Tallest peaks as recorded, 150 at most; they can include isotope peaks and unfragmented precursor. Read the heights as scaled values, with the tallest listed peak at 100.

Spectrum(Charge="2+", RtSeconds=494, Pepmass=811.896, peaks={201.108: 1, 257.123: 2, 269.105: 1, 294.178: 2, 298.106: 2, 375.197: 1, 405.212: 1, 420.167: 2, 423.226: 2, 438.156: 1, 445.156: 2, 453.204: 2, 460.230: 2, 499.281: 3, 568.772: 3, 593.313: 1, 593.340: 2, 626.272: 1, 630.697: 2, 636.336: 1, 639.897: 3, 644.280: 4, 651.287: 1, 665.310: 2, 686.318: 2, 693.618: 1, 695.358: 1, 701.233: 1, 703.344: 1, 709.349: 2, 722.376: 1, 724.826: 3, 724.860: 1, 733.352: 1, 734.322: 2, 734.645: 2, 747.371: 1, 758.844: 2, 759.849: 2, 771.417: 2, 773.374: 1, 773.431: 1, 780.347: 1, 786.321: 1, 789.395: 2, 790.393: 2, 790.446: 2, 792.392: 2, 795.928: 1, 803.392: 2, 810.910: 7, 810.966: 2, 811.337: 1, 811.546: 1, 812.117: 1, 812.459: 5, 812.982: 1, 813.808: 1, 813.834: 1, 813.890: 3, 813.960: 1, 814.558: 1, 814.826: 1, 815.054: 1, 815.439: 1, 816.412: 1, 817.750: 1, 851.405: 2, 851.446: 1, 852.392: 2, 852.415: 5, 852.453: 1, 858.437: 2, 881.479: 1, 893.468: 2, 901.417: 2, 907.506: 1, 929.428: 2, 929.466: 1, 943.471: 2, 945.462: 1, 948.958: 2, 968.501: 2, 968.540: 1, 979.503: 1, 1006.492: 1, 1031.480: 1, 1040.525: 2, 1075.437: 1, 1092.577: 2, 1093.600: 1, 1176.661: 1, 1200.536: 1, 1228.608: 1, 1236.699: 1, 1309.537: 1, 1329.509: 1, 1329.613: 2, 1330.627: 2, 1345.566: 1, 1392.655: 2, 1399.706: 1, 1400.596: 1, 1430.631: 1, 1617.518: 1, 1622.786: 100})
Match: (+57.02)-SEEQLKEEGIEFK
Confidence: 35%
Peak labels:
m/z 294.178: y2
m/z 405.212: y3-H2O
m/z 423.226: y3
m/z 593.340: y5
m/z 626.272: b5-H2O
m/z 644.280: b5
m/z 665.310: b11 2+
m/z 722.376: y6
m/z 803.392: precursor-NH3 2+
m/z 851.405: y7
m/z 901.417: b7
m/z 979.503: y8
m/z 1092.577: y9
m/z 1329.613: b11
m/z 1330.627: b11 M+1
m/z 1622.786: precursor

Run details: Derived from Mus musculus. Experimental condition: method: nanoLC-MS/MS, timsTOF Pro. Protein cleavage by trypsin.